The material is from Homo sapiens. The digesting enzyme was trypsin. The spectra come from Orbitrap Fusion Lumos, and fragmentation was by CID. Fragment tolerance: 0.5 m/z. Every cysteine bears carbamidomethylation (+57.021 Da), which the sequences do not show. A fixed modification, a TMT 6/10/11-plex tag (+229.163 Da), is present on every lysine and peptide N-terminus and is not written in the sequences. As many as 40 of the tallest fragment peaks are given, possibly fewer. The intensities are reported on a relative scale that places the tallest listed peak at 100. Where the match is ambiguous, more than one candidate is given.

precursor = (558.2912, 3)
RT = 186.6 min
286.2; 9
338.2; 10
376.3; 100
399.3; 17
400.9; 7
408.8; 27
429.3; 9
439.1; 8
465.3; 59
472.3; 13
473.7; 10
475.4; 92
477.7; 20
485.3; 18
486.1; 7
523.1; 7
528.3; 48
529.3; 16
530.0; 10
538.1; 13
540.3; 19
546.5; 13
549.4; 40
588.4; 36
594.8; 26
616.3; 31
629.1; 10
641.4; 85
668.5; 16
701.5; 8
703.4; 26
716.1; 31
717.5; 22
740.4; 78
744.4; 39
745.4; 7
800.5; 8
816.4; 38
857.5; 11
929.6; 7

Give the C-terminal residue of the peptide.
Arginine, R.

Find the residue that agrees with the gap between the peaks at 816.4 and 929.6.
The separation is 113.2, consistent with leucine or isoleucine (L/I) at residue mass 113.1.

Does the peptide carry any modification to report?
None to report.

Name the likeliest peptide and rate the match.
#1 TENELLQMFYR (almost certain, 99%)

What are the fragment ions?
338.2 -> y(2), 408.8 -> b(5)++, 429.3 -> y(6)++, 465.3 -> b(6)++, 485.3 -> y(3), 486.1 -> y(3) isotope, 594.8 -> b(8)++, 616.3 -> y(4), 668.5 -> b(9)++, 703.4 -> b(4), 744.4 -> y(5), 745.4 -> y(5) isotope, 816.4 -> b(5), 857.5 -> y(6), 929.6 -> b(6)

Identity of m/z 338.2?
mz=338.2; ion=y(2); description=the last 2 residues (YR), charge 1+

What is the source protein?
Coronin-2A (CORO2A, Q92828), residues 479 to 489.